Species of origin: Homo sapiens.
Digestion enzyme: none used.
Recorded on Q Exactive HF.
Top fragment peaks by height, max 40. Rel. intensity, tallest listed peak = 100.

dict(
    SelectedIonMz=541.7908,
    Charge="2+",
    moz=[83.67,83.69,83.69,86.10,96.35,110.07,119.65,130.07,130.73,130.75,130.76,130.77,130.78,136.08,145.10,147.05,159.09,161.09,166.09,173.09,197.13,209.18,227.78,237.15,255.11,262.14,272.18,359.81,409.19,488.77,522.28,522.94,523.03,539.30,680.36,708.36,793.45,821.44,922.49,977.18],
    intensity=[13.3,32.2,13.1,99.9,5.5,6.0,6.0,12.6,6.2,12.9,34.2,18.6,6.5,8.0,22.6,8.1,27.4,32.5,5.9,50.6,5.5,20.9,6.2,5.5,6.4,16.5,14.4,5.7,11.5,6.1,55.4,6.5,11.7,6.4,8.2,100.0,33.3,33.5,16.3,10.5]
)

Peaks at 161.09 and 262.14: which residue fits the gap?
The gap amounts to 101.05; the matching residue is threonine (T) at residue mass 101.05.

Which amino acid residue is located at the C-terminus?
The residue is alanine (A).

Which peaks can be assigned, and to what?
161.09 → y2 +AA
262.14 → y3 +T
409.19 → b3 +DRH
522.28 → b4 +I
708.36 → b5 +W
821.44 → b6 +I
922.49 → b7 +T
255.11 → b2-17
680.36 → a5
793.45 → a6
145.10 → internal TA-28
173.09 → internal TA
86.10 → immonium L/I
110.07 → immonium H
159.09 → immonium W

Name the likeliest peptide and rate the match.
DRHIWITAA (99%)

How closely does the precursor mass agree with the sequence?
Error +0.2 ppm vs. calculated m/z 541.7907.